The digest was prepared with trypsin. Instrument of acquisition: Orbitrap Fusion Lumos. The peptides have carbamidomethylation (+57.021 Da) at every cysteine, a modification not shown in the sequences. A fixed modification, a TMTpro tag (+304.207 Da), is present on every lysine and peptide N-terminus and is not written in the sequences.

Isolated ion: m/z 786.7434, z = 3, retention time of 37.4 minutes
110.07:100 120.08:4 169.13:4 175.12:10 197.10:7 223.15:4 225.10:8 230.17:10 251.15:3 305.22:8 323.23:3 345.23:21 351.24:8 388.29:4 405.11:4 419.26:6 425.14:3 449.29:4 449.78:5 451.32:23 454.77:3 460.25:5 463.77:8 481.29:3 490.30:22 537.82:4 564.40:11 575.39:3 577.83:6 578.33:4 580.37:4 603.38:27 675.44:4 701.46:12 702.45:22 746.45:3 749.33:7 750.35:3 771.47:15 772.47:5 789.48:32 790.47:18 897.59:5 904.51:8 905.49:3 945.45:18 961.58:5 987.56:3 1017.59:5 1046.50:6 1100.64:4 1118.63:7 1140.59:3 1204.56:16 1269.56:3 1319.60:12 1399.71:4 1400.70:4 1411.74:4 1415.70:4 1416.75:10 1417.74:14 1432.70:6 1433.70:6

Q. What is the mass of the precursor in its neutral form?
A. 2357.208 Da, i.e. (m/z − 1.00728) × 3.

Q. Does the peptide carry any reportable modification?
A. No reportable modification.

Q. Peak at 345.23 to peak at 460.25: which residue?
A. The separation is 115.02, consistent with aspartate (D) at residue mass 115.03.

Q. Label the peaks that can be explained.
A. Imm-H at 110.07; b5 at 789.48; b3 at 603.38; b4 at 702.45; b2 at 490.30; y3 at 345.23; y8 at 945.45; y11 at 1204.56; b5-H2O at 771.47; y12 at 1319.60; y1 at 175.12; cleaved tag at 305.22; SH internal at 225.10; b6^2+ at 463.77; y6 at 749.33; SH-CO internal at 197.10; b8^2+ at 577.83; b1 at 419.26; y9 at 1046.50; y13 at 1432.70; y13 iso1 at 1433.70; y4 at 460.25; b5-NH3 at 772.47; CED internal at 405.11; HL-CO internal at 223.15; a3 at 575.39; HL internal at 251.15; b6-H2O^2+ at 454.77

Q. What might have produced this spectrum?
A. NALVSHLDGTTPVCEDIGR
Estimated probability: 99%

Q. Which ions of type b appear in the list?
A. b1, b2, b3, b4, b5, b6 and b8.

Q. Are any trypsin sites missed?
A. Missed cleavages: none.